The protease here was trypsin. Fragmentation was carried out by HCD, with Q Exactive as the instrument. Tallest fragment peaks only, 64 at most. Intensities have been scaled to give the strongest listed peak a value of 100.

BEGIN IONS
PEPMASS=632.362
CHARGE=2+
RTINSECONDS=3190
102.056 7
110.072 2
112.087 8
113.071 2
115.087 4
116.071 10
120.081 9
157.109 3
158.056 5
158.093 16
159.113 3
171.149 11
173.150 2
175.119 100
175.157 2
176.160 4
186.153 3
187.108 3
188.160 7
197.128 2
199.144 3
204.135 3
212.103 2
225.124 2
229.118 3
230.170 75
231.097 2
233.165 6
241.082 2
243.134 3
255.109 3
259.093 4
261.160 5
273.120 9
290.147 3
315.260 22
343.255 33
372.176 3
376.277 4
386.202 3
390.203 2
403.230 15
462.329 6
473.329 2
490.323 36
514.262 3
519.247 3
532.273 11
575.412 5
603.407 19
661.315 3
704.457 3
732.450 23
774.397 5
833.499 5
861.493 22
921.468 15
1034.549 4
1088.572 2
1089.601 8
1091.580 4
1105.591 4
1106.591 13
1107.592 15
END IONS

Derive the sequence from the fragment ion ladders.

Converting the precursor at m/z 632.362 (2+) to neutral mass gives 1262.709 Da.

Stepping through the y ions from the C-terminus, beginning from water plus a proton (19.018):
y1 175.119: +156.101 = R
y2 290.147: +115.028 = D
y3 403.230: +113.083 = L/I
y4 532.273: +129.043 = E
y5 661.315: +129.042 = E
y6 774.397: +113.082 = L/I
y7 921.468: +147.071 = F
Whole peptide (MH+) minus the last y ion: 342.25 = L/I with the terminal +229.16

Beginning at a proton (1.007), read the b ions from the N-terminus:
b1 343.255: +342.248 = L/I with the terminal +229.16
b2 490.323: +147.068 = F
b3 603.407: +113.084 = L/I
b4 732.450: +129.043 = E
b5 861.493: +129.043 = E
b7 1089.601: +228.108 = possibly D + L/I, or E + V, or M + P
MH+ - H2O - last b ion: 156.11 = R

The peptide that matches is [TMT6plex]-LFIEELDR, with a calculated mass of 1262.707 Da. The steps do not tell L from I, so the letters chosen there are not shown by the ladders.

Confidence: 0.99
Ion assignments: 102.056 = imm E, 112.087 = imm R-NH3, 120.081 = imm F, 157.109 = y1-H2O+, 158.093 = y1-NH3+, 175.119 = y1+, 225.124 = IE-H2O internal, 229.118 = LD internal, 230.170 = tag ion, 231.097 = EE-CO internal, 233.165 = FI-CO internal, 241.082 = EE-H2O internal, 243.134 = IE internal, 259.093 = EE internal, 261.160 = FI internal, 273.120 = y2-NH3+, 290.147 = y2+, 315.260 = a1+, 343.255 = b1+, 372.176 = IEE internal, 386.202 = y3-NH3+, 390.203 = FIE internal, 403.230 = y3+, 462.329 = a2+, 490.323 = b2+, 514.262 = y4-H2O+, 519.247 = FIEE internal, 532.273 = y4+, 575.412 = a3+, 603.407 = b3+, 661.315 = y5+, 704.457 = a4+, 732.450 = b4+, 774.397 = y6+, 833.499 = a5+, 861.493 = b5+, 921.468 = y7+, 1089.601 = b7+